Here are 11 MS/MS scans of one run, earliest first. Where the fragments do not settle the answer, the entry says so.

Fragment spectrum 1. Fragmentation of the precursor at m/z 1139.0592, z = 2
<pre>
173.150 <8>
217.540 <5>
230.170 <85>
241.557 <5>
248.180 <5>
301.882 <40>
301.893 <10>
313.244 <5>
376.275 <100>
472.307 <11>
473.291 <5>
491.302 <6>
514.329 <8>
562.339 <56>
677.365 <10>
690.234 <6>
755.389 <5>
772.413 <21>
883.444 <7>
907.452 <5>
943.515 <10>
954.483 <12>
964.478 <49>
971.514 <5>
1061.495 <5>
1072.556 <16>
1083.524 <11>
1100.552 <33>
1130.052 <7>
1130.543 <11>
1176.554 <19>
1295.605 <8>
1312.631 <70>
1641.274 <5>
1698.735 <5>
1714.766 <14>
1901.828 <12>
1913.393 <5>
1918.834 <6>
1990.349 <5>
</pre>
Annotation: y1 (376.275); y2 (491.302); y3 (562.339); y4 (677.365); y6 (907.452); y7 (964.478); y9 (1176.554); b2 (514.329); b4 (772.413); b6 (971.514); b7 (1100.552); b9 (1312.631); b13 (1714.766); y2-18 (473.291); y8-18 (1061.495); b4-17 (755.389); b5-17 (883.444); b6-17 (954.483); b7-17 (1083.524); b9-17 (1295.605); a6 (943.515); a7 (1072.556); whole tag (230.170)
What it could be:
  [+229.1629]-QREEQAEPDGTEDADK[+229.1629] selected as M+1: 99%
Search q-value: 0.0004 | Source protein: Myosin-6 (Myh6, Q02566) | Position in protein: 369-384 | Taxon: Mus musculus | Measured neutral mass: 2276.104 Da (M+1 peak) | Stretches of unproven order: Q1-R2, Q5-A6, P8-D9, T11-E12

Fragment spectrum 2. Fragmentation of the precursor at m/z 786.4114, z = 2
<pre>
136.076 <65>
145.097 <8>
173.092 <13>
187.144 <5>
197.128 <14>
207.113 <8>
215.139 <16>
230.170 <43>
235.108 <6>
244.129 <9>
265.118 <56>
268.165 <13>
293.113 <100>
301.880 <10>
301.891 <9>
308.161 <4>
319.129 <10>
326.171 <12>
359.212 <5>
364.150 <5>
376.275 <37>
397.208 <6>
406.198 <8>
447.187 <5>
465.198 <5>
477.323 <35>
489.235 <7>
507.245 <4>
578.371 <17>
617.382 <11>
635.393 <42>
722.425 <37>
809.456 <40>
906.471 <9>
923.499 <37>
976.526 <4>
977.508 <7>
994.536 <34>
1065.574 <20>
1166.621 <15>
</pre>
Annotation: y1 (376.275); y2 (477.323); y3 (578.371); y4 (635.393); y5 (722.425); y6 (809.456); y7 (923.499); y8 (994.536); y9 (1065.574); y10 (1166.621); b2 (293.113); b3 (406.198); b4 (507.245); y4-18 (617.382); y7-17 (906.471); y8-18 (976.526); y8-17 (977.508); b4-18 (489.235); a2 (265.118); int. TA-28 (145.097); int. TA (173.092); int. IT-28 (187.144); int. IT-18 (197.128); int. IT (215.139); int. TAA (244.129); immonium Y (136.076); whole tag (230.170)
What it could be:
  YEITAANSSGTTK[+229.1629]: 99%
Precursor mass error: +2.6 ppm | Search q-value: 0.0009 | Source protein: Titin (Ttn, A2ASS6) | Position in protein: 28336-28348 | Taxon: Mus musculus | Measured neutral mass: 1570.808 Da | Stretches of unproven order: Y1-E2

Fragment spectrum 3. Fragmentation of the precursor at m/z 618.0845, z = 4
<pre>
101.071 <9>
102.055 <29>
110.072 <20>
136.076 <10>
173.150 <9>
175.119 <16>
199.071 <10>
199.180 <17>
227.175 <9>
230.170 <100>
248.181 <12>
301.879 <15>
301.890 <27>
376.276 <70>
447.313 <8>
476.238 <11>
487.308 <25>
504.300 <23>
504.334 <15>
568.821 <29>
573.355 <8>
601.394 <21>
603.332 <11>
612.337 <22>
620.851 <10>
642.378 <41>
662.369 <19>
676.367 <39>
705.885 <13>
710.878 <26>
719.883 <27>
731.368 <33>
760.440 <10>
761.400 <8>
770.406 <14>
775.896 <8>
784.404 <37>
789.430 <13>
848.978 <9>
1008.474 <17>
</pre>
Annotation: y1 (376.276); y2 (504.334); y3 (573.355); y5 (789.430); b4(2+) (504.300); b5(2+) (568.821); b6(2+) (612.337); b7(2+) (676.367); b8(2+) (719.883); b9(2+) (784.404); y2-17 (487.308); y4-18 (642.378); b6-18(2+) (603.332); b8-18(2+) (710.878); b9-17(2+) (775.896); immonium Q (101.071); immonium E (102.055); immonium Y (136.076); whole tag (230.170)
What it could be:
  [+229.1629]-QK[+229.1629]YEESQSELESS[-18.0106]QK[+229.1629]: 75%
  [+229.1629]-QK[+229.1629]YEESQSELES[-18.0106]SQK[+229.1629]: 10%
Localization is not certain.
Measured neutral mass: 2468.309 Da

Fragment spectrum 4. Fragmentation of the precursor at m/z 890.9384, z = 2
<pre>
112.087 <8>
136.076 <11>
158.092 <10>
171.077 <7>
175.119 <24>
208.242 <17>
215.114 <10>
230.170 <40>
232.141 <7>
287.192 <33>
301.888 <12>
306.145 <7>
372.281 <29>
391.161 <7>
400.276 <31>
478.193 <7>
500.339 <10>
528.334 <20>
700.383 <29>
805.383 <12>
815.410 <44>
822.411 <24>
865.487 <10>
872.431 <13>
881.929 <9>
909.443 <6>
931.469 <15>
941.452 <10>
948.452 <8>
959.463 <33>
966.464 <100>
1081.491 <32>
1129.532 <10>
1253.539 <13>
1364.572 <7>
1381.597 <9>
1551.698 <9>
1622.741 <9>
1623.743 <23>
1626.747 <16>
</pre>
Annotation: y1 (175.119); y2 (232.141); y8 (822.411); y9 (909.443); y10 (966.464); y11 (1081.491); y13 (1253.539); y14 (1381.597); b1 (287.192); b2 (400.276); b3 (528.334); b5 (700.383); b6 (815.410); b7 (872.431); b8 (959.463); b10 (1129.532); y1-17 (158.092); y2-17 (215.114); y8-17 (805.383); y10-18 (948.452); y14-17 (1364.572); b8-18 (941.452); a2 (372.281); a3 (500.339); a8 (931.469); precursor-18(2+) (881.929); int. P[+15.9949]G (171.077); int. P[+15.9949]GYG (391.161); int. P[+15.9949]GYGS (478.193); immonium R-17 (112.087); immonium Y (136.076); whole tag (230.170)
What it could be:
  [+229.1629]-GLQGDDGSP[+15.9949]GYGSIGR: 75%
Measured neutral mass: 1779.862 Da

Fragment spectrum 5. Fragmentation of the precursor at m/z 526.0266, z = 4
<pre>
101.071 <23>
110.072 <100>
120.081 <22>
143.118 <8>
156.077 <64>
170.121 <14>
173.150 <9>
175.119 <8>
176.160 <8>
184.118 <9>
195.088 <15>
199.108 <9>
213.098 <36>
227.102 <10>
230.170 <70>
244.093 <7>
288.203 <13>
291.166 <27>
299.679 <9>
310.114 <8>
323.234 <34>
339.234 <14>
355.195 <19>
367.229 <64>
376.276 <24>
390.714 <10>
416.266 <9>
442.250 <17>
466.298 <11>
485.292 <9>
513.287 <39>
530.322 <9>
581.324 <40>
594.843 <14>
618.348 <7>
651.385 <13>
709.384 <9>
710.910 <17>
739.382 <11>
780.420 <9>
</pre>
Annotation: y1 (156.077); y2 (213.098); b1 (367.229); b1(2+) (184.118); b2 (466.298); b3 (581.324); b3(2+) (291.166); b4 (709.384); b4(2+) (355.195); b5 (780.420); b5(2+) (390.714); y2-18 (195.088); a1 (339.234); int. DQ (244.093); int. HGD (310.114); immonium Q (101.071); immonium H (110.072); immonium F (120.081); whole tag (230.170)
What it could be:
  [+229.1629]-HVDQAVQQLHGDAFLGH: 80%
Measured neutral mass: 2100.077 Da

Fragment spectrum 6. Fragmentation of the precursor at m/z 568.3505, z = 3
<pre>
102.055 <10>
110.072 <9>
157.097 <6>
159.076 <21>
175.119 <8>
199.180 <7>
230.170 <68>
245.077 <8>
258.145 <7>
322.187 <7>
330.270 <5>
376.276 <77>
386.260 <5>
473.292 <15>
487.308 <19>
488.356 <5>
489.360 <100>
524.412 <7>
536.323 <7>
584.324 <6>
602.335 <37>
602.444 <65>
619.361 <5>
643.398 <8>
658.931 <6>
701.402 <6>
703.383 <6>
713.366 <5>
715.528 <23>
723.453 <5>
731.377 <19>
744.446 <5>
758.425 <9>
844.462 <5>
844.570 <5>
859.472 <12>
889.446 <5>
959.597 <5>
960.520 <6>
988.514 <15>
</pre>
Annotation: y1 (376.276); y2 (489.360); y3 (602.444); y4 (715.528); y5 (844.570); y6 (959.597); y7(2+) (658.931); y8(2+) (723.453); b2 (159.076); b3 (258.145); b5 (744.446); b6 (859.472); b7 (988.514); a7 (960.520); int. GV (157.097); int. DE (245.077); int. K[+229.1629]D (473.292); int. EK[+229.1629] (487.308); int. EK[+229.1629]D-18 (584.324); int. EK[+229.1629]D (602.335); int. GVEK[+229.1629] (643.398); int. VEK[+229.1629]D (701.402); int. EK[+229.1629]DE (731.377); immonium E (102.055); whole tag (230.170)
What it could be:
  TGVEK[+229.1629]DEIILK[+229.1629]: 99%
Precursor mass error: +0.8 ppm | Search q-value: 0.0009 | Source protein: Titin (Ttn, A2ASS6) | Position in protein: 13462-13472 | Taxon: Mus musculus | Measured neutral mass: 1702.030 Da | Stretches of unproven order: T1-G2

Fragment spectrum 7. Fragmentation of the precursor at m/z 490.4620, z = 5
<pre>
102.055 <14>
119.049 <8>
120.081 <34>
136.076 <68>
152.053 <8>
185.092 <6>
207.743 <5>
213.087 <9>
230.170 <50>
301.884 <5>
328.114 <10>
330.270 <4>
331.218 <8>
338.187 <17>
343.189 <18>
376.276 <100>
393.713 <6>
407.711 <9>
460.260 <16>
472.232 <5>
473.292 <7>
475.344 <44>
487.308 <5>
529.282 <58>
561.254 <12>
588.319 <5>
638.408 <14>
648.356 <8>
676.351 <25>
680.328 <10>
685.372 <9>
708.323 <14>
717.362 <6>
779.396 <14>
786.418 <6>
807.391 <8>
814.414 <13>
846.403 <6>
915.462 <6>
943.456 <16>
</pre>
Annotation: y1 (376.276); y2 (475.344); y3 (638.408); b1 (331.218); b2 (460.260); int. PD-28 (185.092); int. PD (213.087); int. PDD (328.114); int. DK[+229.1629] (473.292); int. K[+229.1629]E (487.308); int. DDK[+229.1629] (588.319); int. PDDK[+229.1629] (685.372); int. DDK[+229.1629]E (717.362); int. PDDK[+229.1629]E (814.414); int. PDDK[+229.1629]EE (943.456); immonium E (102.055); immonium F (120.081); immonium Y (136.076); whole tag (230.170)
What it could be:
  [+229.1629]-TEC[+57.0215]FVPDDK[+229.1629]EEYVK[+229.1629] selected as M+2: 55%
Measured neutral mass: 2447.274 Da (M+2 peak)

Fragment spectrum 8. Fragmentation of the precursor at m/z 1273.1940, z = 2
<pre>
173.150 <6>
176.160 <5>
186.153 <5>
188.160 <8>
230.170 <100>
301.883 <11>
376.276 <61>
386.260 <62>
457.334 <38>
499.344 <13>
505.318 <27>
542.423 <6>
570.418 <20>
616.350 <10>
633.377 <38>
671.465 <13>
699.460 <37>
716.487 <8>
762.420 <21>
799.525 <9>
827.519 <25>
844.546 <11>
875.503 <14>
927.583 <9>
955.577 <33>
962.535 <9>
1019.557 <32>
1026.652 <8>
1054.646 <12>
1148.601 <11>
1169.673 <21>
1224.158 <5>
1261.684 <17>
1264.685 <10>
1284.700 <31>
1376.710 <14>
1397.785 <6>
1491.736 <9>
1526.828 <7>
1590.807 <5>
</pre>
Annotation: y1 (376.276); y2 (505.318); y3 (633.377); y4 (762.420); y5 (875.503); y6 (962.535); y7 (1019.557); y8 (1148.601); y9 (1261.684); y10 (1376.710); y11 (1491.736); y12 (1590.807); b2 (457.334); b3 (570.418); b4 (699.460); b5 (827.519); b6 (955.577); b7 (1054.646); b8 (1169.673); b9 (1284.700); b10 (1397.785); b11 (1526.828); y3-17 (616.350); a3 (542.423); a4 (671.465); a5 (799.525); a6 (927.583); a7 (1026.652); precursor-17(2+) (1264.685); whole tag (230.170)
What it could be:
  VK[+229.1629]LEQQVDDLEGSLEQEK[+229.1629]: 98%
Precursor mass error: +1.8 ppm | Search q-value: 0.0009 | Measured neutral mass: 2544.373 Da | Stretches of unproven order: V1-K2

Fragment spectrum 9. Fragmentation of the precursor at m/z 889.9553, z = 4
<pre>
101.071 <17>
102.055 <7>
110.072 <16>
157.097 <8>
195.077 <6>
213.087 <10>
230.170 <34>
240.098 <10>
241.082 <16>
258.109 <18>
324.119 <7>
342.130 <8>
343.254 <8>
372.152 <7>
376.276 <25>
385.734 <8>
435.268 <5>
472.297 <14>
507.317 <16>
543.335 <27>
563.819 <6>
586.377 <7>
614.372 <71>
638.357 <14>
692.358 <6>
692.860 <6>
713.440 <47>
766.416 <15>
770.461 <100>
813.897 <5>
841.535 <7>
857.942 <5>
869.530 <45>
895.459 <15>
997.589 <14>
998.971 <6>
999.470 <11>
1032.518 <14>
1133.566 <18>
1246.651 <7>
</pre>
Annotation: y1 (376.276); y2 (507.317); y3 (638.357); y4 (766.416); y5 (895.459); y6 (1032.518); y7 (1133.566); y8 (1246.651); y9(2+) (692.358); b1 (343.254); b2 (472.297); b3 (543.335); b4 (614.372); b5 (713.440); b6 (770.461); b7 (869.530); b8 (997.589); y14-17(2+) (998.971); a4 (586.377); a7 (841.535); int. VG (157.097); int. QE-18 (240.098); int. QE (258.109); int. QQD (372.152); immonium Q (101.071); immonium E (102.055); immonium H (110.072); whole tag (230.170); y9(2+)+i (692.860); y14-17(2+)+i (999.470)
What it could be:
  [+229.1629]-LEAAVGVQEETAIQQDQMHLTHEQMMK[+229.1629] selected as M+3: 98%
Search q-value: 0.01 | Source protein: Titin (Ttn, A2ASS6) | Position in protein: 578-604 | Taxon: Mus musculus | Measured neutral mass: 3555.792 Da (M+3 peak) | Stretches of unproven order: E9-M18

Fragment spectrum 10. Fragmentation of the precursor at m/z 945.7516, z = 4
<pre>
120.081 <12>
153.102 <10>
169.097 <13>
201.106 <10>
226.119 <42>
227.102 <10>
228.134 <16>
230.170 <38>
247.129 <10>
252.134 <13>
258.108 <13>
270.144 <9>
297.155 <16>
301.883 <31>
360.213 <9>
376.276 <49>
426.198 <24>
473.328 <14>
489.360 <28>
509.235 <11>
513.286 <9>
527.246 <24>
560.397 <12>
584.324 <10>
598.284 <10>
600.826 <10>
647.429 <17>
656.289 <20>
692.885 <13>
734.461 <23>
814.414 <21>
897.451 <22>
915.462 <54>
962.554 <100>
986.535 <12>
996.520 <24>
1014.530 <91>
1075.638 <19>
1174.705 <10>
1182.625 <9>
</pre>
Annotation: y1 (376.276); y2 (489.360); y3 (560.397); y4 (647.429); y5 (734.461); y7 (962.554); y8 (1075.638); y9 (1174.705); b3 (513.286); b4 (584.324); b6 (814.414); b7 (915.462); b8 (1014.530); b10 (1182.625); b7-18 (897.451); b8-18 (996.520); a8 (986.535); int. PA (169.097); int. PQ (226.119); int. PAT-18 (252.134); int. EQ (258.108); int. PAT (270.144); int. PQA (297.155); int. PQAE (426.198); int. PATEQ (527.246); int. PQAETA (598.284); int. PATEQE (656.289); whole tag (230.170)
What it could be:
  [+229.1629]-PGEATETVPATEQELPQPQAETAVLPMSSALK[+229.1629] selected as M+1: 80%
Measured neutral mass: 3778.977 Da (M+1 peak)

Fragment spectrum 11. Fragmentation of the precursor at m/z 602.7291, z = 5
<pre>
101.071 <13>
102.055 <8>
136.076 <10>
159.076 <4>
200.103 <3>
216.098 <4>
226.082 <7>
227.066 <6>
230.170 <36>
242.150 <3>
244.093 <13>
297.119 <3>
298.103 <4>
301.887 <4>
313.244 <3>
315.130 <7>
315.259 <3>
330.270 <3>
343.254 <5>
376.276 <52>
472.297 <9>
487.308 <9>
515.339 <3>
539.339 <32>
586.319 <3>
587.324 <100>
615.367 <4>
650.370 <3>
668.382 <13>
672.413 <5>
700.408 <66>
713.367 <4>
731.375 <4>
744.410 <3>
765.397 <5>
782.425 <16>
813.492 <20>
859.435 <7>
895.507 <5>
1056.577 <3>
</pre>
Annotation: y1 (376.276); y2 (539.339); y3 (668.382); y4 (782.425); y5 (895.507); b1 (343.254); b2 (472.297); b3 (587.324); b4 (700.408); b5 (813.492); b7 (1056.577); y3-18 (650.370); y4-17 (765.397); a1 (315.259); a4 (672.413); int. AQ (200.103); int. QD-28 (216.098); int. LQ (242.150); int. QD (244.093); int. QDA (315.130); int. EK[+229.1629] (487.308); int. K[+229.1629]EQ (615.367); int. DEK[+229.1629]E (731.375); int. EK[+229.1629]EQ (744.410); immonium Q (101.071); immonium E (102.055); immonium Y (136.076); whole tag (230.170)
What it could be:
  [+229.1629]-LEDLLQDAQDEK[+229.1629]EQLNEYK[+229.1629] selected as M+1: 99%
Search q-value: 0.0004 | Source protein: Plectin (Plec, Q9QXS1) | Position in protein: 905-923 | Taxon: Mus musculus | Measured neutral mass: 3008.609 Da (M+1 peak) | Stretches of unproven order: Q6-D7, A8-Q14

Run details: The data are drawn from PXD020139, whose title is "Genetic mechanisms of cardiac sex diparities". The sample material stems from Mus musculus. Experimental condition: material: heart; mixed conditions: sexes and strains or genotypes in one TMT set; fraction: 3. Digestion protease: trypsin. Acquisition details: instrument Q Exactive HF, fragmentation HCD.